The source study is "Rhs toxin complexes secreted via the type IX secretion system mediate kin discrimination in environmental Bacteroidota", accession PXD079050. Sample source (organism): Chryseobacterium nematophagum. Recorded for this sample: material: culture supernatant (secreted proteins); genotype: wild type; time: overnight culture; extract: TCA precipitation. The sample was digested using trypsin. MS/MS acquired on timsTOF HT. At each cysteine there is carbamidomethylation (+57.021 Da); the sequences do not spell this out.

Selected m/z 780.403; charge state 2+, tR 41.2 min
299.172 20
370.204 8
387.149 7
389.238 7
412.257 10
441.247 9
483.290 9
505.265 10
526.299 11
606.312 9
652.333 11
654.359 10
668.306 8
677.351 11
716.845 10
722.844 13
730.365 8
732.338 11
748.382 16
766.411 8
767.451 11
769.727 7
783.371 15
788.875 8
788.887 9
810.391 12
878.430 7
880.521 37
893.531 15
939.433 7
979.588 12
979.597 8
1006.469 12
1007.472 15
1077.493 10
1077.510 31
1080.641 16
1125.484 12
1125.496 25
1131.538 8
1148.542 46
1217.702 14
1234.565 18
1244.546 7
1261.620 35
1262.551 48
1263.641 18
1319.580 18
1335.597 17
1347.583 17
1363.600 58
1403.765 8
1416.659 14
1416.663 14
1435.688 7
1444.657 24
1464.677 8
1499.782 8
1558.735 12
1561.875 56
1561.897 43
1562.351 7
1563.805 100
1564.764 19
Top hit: NAILAAEQ(+0.98)AATSGVDK
Conf.: confident
Elemental formula: C65H110N18O26; Share of listed intensity explained: 22%; Cleavages seen: 8 of 15
Interpreted peaks: 299.172: b3 | 412.257: b4 | 483.290: b5 | 505.265: y5 | 606.312: y6 | 677.351: y7 | 730.365: y8-H2O | 748.382: y8 | 1006.469: y10 | 1007.472: y10 13C | 1077.510: y11 | 1131.538: y12-NH3 | 1148.542: y12 | 1261.620: y13